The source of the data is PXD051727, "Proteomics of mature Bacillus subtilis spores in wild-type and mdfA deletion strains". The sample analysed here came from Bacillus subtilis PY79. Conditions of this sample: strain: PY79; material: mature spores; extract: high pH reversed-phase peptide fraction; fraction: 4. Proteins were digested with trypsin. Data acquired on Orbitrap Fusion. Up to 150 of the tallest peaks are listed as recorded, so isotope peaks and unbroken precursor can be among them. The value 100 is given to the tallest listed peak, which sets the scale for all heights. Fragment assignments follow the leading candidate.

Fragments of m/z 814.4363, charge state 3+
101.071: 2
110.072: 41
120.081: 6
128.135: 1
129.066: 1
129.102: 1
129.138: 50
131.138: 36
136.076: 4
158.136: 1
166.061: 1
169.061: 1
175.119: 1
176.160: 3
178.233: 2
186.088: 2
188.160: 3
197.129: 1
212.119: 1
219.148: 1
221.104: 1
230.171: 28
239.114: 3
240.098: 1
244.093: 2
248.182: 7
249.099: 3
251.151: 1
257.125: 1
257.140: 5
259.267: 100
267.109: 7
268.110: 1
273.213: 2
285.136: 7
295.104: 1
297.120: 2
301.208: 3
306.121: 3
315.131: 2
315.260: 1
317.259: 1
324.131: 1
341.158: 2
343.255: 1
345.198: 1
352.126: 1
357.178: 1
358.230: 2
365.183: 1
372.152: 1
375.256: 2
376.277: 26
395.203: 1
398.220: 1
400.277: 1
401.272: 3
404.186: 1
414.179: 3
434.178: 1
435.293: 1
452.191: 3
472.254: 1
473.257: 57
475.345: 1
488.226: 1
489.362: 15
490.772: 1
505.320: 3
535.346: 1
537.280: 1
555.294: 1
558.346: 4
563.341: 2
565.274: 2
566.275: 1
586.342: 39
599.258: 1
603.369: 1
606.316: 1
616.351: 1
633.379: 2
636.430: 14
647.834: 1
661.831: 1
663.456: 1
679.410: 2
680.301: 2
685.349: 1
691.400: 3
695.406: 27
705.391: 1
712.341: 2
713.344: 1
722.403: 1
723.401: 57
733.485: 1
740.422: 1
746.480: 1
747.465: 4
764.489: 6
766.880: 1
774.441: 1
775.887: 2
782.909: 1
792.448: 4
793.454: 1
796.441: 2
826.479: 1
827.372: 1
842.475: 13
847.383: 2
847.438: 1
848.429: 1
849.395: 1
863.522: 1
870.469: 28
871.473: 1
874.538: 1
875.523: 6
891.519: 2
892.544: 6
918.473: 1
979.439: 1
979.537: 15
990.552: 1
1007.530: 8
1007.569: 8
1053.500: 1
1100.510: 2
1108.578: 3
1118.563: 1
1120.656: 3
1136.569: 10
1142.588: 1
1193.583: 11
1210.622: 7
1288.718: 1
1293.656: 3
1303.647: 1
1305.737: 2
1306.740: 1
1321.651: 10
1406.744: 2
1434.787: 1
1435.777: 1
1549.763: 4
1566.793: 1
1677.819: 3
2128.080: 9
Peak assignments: Imm-Q (101.071) | Imm-H (110.072) | Imm-F (120.081) | reporter ion (128.135) | reporter ion (129.138) | reporter ion (131.138) | internal-GQ (186.088) | tag ion (230.171) | internal-HE-CO (239.114) | internal-DQ (244.093) | internal-HE-H2O (249.099) | internal-LH (251.151) | internal-QQ (257.125) | internal-HF-CO (257.140) | internal-HE (267.109) | internal-HE M+1 (268.110) | a1+ (273.213) | internal-HF (285.136) | internal-EGQ-H2O (297.120) | b1+ (301.208) | internal-HEG-H2O (306.121) | internal-EGQ (315.131) | internal-HEG (324.131) | internal-QID (357.178) | b2+ (358.230) | internal-DQQ (372.152) | y1+ (376.277) | internal-LHF (398.220) | internal-FHE (414.179) | internal-HEGQ (452.191) | b3+ (473.257) | y2+ (489.362) | a4+ (558.346) | b4+ (586.342) | y8-NH3++ (616.351) | y3+ (636.430) | a5+ (695.406) | b5-H2O+ (705.391) | b5+ (723.401) | y4-H2O+ (746.480) | y4-NH3+ (747.465) | y4+ (764.489) | a6+ (842.475) | b6+ (870.469) | b6+ M+1 (871.473) | y5-NH3+ (875.523) | y5+ (892.544) | a7+ (979.537) | y6-NH3+ (990.552) | b7+ (1007.530) | y6+ (1007.569) | a8+ (1108.578) | b8-H2O+ (1118.563) | y7+ (1120.656) | b8+ (1136.569) | b9+ (1193.583) | y9-NH3+ (1288.718) | a10+ (1293.656) | b10-H2O+ (1303.647) | y9+ (1305.737) | y9+ M+1 (1306.740) | b10+ (1321.651) | y10+ (1434.787) | b12+ (1549.763) | b13+ (1677.819)
Potential peptides:
- (+229.16)-AGDLHFHEGQIDQQFLK(+229.16)	0.99
Calculated monoisotopic mass: 2440.2905 Da; Mass error: -1.4 ppm; From protein: Flavohemoprotein (hmp, P49852); Residues: 332-348; Protein's organism: Bacillus subtilis